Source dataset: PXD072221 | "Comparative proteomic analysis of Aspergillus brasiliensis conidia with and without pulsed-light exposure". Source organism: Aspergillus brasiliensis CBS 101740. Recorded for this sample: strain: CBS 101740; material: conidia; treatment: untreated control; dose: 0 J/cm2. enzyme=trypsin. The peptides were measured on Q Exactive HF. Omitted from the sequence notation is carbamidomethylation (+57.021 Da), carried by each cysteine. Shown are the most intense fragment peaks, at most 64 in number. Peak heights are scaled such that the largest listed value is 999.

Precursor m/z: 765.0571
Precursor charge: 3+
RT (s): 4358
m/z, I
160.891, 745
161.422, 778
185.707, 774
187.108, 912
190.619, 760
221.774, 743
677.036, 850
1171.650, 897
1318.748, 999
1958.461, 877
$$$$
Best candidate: SATLVASDDDFTLYAVTTFKK
Reliability: 60%
Observed mass: 2292.149 Da
Annotated peaks: 1171.65 y10, 1318.75 y11